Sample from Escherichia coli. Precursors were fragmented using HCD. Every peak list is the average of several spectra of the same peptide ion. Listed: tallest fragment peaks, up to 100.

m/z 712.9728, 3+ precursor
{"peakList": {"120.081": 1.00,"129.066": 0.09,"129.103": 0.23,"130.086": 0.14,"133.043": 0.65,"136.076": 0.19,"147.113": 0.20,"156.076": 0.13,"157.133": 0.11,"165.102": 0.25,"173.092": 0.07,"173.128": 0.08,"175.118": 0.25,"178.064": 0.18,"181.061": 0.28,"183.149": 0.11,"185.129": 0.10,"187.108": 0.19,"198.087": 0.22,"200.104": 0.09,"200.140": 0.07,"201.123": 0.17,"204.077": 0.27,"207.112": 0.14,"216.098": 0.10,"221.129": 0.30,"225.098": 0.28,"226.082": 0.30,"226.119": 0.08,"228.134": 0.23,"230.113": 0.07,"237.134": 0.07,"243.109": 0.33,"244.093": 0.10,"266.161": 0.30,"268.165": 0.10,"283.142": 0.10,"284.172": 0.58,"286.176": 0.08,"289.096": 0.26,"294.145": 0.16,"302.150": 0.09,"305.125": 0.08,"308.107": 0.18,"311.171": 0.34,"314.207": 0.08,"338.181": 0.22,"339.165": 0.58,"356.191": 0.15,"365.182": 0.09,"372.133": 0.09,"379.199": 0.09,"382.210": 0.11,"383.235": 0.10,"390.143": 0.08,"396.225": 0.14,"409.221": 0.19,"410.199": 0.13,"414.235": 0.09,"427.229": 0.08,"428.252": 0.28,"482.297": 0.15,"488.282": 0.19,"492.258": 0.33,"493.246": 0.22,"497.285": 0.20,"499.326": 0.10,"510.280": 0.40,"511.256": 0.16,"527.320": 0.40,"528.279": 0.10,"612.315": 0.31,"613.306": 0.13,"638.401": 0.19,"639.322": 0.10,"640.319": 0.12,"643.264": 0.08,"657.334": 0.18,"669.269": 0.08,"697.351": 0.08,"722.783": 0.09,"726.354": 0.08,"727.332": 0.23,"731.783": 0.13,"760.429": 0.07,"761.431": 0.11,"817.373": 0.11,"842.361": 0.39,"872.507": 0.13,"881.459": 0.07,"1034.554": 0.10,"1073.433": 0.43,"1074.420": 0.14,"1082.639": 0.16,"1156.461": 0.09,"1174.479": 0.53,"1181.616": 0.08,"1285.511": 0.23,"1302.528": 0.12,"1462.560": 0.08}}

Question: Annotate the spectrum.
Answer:
120.081,imm(F)
129.103,y1-H2O
130.086,y1-NH3
133.043,imm(C(cam))
147.113,y1
157.133,internal-LA-CO
173.092,internal-AT
185.129,internal-LA
200.140,internal-NL-CO
225.098,b2-H2O
226.082,b2-NH3
228.134,internal-NL
230.113,internal-QT
237.134,internal-VH
243.109,b2
266.161,y2-H2O
268.165,internal-LAT-H2O
284.172,y2
286.176,internal-LAT
289.096,internal-C[Carbamidomethyl]Q
308.107,internal-FC[Carbamidomethyl]
338.181,b3-H2O
339.165,b3-NH3
356.191,b3
372.133,internal-C[Carbamidomethyl]QT-H2O
383.235,y3
390.143,internal-C[Carbamidomethyl]QT
409.221,b4-H2O
410.199,b4-NH3
427.229,b4
497.285,y4
511.256,b5-NH3
528.279,b5
612.315,y5
643.264,y10-NH3++
657.334,b6-H2O
722.783,y11-H2O++
727.332,y6
731.783,y11++
817.373,b7-H2O
842.361,y7
1073.433,y8
1074.420,y8 M+1
1156.461,y9-H2O
1174.479,y9
1285.511,y10-NH3
1302.528,y10
1462.560,y11

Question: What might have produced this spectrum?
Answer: QNLATFC[Carbamidomethyl]QTW[Nitro]DDDNVHK
Est. probability: 0.99

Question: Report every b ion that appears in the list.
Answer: b2, b3, b4 and b5.

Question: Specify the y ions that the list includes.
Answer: y1, y2, y3, y4, y5, y6, y7, y8, y9, y10 and y11.

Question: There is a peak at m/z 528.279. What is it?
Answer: m/z 528.279 is assigned as b5, that is, the first 5 residues (QNLAT), charge 1+.